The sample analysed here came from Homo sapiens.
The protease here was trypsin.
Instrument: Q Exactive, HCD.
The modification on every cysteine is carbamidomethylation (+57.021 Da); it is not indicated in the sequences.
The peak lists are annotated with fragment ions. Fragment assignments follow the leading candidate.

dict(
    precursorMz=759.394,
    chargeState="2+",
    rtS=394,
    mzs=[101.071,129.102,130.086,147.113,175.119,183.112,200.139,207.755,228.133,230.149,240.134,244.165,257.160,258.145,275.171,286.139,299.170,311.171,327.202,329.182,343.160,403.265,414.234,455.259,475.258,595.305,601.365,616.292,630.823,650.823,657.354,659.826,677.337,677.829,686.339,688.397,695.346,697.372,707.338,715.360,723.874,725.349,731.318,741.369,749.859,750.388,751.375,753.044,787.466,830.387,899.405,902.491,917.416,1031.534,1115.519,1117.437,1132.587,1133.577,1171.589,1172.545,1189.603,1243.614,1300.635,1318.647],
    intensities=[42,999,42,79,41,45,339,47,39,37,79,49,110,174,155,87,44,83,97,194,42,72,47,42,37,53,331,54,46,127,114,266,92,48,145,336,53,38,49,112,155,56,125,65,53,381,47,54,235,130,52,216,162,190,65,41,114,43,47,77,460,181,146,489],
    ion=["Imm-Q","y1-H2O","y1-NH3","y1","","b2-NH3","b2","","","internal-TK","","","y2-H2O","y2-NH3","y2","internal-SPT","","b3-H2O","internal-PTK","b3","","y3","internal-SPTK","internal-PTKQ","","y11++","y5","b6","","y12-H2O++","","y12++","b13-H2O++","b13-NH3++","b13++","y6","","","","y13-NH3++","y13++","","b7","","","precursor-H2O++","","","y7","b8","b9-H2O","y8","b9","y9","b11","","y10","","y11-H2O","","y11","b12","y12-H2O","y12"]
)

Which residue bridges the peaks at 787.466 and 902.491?
The interval measures 115.025 and matches aspartate (D), residue mass 115.027.

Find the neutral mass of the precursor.
Neutral mass = 2 × (m/z − 1.00728) = 1516.773 Da.

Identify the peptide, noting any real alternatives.
* AKEGTEDVSPTKQK: secure